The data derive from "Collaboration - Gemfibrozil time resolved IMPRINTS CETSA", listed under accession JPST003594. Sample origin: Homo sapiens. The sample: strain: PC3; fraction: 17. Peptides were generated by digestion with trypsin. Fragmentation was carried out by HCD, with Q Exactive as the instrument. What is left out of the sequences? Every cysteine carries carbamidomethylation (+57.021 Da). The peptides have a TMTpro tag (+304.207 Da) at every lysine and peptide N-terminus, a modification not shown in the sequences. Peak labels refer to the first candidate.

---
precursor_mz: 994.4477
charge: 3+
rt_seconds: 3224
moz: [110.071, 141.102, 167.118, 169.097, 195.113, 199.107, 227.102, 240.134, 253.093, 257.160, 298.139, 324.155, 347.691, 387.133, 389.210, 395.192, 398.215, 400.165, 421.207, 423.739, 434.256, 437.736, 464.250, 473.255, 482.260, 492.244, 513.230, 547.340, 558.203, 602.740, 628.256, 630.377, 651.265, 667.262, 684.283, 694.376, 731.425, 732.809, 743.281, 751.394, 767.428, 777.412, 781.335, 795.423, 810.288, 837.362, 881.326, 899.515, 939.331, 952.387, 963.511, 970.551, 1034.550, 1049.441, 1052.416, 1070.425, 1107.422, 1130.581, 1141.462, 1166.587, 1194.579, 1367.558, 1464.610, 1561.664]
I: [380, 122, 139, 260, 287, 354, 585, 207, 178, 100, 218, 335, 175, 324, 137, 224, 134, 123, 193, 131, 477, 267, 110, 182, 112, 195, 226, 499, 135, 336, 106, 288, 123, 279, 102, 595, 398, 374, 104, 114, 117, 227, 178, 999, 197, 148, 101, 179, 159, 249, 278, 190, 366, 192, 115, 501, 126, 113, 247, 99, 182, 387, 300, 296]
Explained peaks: 513.230: y4 | 628.256: y5 +D | 743.281: y6 +D | 1070.425: y9 +PTE | 1141.462: y10 +A | 1367.558: y12 +PE | 684.283: y12^2+ | 1464.610: y13 +P | 732.809: y13^2+ | 1561.664: y14 +P | 781.335: y14^2+ | 434.256: b1 +E | 547.340: b2 +L | 694.376: b3 +M(+15.99) | 795.423: b4 +T | 963.511: b6 +PA | 1034.550: b7 +A | 1194.579: b8 +C | 1052.416: y9-H2O | 630.377: b3-CH4SO | 731.425: b4-CH4SO | 777.412: b4-H2O | 899.515: b6-CH4SO | 970.551: b7-CH4SO | 1130.581: b8-CH4SO | 767.428: a4 | 1166.587: a8 | 141.102: internal PA-CO | 167.118: internal PP-CO | 169.097: internal PA | 195.113: internal PP | 199.107: internal TP | 227.102: internal PE | 240.134: internal PAA | 253.093: internal DH | 298.139: internal PEA | 324.155: internal PEP | 387.133: internal CPE | 395.192: internal PPEA | 400.165: internal PAAC | 421.207: internal PEPP | 492.244: internal PPPEA | 558.203: internal PTEDD | 110.071: immonium H
Peptide matches:
1. ELM(+15.99)TPAACPEPPPEAPTEDDHDEL (99%)
Modified residues: oxidation on M3 | Chemical formula: C120[13C]7H194N28[15N]2O48S2 | Calculated mass: 2980.3279 Da | Mass error: -2.2 ppm | Intensity explained: 78%